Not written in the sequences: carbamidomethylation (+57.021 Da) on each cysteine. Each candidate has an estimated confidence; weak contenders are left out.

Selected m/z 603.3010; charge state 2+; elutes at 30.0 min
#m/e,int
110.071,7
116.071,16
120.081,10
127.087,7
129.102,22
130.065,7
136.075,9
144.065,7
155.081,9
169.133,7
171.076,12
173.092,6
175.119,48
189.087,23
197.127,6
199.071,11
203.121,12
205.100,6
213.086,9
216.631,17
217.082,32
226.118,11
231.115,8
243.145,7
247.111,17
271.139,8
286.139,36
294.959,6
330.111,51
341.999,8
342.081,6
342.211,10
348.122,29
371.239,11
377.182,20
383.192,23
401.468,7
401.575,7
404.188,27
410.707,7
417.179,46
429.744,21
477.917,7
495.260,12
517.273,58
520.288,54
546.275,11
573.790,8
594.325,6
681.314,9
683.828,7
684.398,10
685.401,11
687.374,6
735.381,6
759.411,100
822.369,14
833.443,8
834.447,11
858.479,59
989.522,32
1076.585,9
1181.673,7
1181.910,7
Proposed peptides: {"DTMVK(+114.04)LNDR": "99%"}
Calculated mass: 1204.5870 Da | Bond coverage: 6 of 8 | Protein match: ubiquitinyl hydrolase 1 (A0A0F7SHM3) | Protein positions: 411-419 | Species: Phaffia rhodozyma | Neutral mass: 1204.587 Da | Order not shown by the fragments: D1-T2, N7-D8
Ion assignments: 175.119 (y1) | 189.087 (a2) | 199.071 (b2-H2O) | 203.121 (MV-CO internal) | 217.082 (b2) | 231.115 (MV internal) | 330.111 (b3-H2O) | 342.211 (VK(+114.04) internal) | 348.122 (b3) | 404.188 (y3) | 429.744 (y6++) | 495.260 (y7++) | 517.273 (y4) | 759.411 (y5) | 858.479 (y6) | 989.522 (y7)

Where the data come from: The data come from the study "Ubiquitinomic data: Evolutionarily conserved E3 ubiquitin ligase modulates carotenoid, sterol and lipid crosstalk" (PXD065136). The sample was prepared from Phaffia rhodozyma. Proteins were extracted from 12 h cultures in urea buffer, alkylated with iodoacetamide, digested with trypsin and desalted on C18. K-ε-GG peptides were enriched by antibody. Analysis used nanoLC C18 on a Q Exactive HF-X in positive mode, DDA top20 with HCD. Conditions of this sample: strain: CBS 6938; genotype: wild type; material: cells; time: 12 h culture; extract: K-ε-GG ubiquitin remnant peptide enrichment. Cleaved with trypsin. MS instrument: Q Exactive HF-X | fragmentation: HCD.